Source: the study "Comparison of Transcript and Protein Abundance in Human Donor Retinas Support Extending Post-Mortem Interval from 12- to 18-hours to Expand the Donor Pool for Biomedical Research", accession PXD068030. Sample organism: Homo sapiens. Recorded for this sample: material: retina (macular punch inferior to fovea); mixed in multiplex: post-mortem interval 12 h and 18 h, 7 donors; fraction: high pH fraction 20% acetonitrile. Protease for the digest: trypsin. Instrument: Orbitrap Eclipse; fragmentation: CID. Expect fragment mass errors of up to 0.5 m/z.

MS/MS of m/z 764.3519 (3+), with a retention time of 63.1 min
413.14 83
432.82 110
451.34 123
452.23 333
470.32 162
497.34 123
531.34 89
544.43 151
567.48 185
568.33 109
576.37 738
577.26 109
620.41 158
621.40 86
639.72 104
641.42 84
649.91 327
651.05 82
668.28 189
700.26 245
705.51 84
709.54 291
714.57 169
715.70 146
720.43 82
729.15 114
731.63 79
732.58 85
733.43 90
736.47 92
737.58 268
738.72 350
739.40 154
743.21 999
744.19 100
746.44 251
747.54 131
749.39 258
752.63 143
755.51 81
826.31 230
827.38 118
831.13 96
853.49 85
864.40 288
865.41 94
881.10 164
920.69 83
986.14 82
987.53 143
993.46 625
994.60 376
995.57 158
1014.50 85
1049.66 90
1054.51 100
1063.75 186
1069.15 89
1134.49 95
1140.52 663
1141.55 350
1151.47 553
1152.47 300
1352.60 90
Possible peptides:
#1 (tmtpro)-FPAEDEFPDLSAHNNHM(ox) (98%)
Modifications: a TMTpro tag on the N-terminus and oxidation on M17
Monoisotopic mass: 2290.0285 Da
Backbone bonds with an ion: 12 of 16
Protein: Creatine kinase B-type (CKB, P12277)
Organism: Homo sapiens
Neutral mass: 2290.034 Da
Specificity: one end was not made by the enzyme
Order not shown by the fragments: P2-A3, P8-D9, N14-H16
Matched peaks:
m/z 668.28: y5
m/z 739.40: y6
m/z 826.31: y7
m/z 470.32: y8++
m/z 1151.47: y10
m/z 576.37: y10++
m/z 649.91: y11++
m/z 714.57: y12++
m/z 920.69: y16++
m/z 452.23: b1
m/z 620.41: b3
m/z 749.39: b4
m/z 864.40: b5
m/z 993.46: b6
m/z 1140.52: b7
m/z 1352.60: b9
m/z 733.43: b10++
m/z 881.10: b13++
m/z 1063.75: b16++
m/z 1134.49: y10-NH3
m/z 531.34: b2-H2O
m/z 731.63: b4-H2O
m/z 986.14: b15-H2O++
m/z 1054.51: y9 or b16-H2O++
m/z 621.40: b3 iso1
m/z 827.38: y7 iso1
m/z 865.41: b5 iso1
m/z 994.60: b6 iso1
m/z 1141.55: b7 iso1
m/z 1152.47: y10 iso1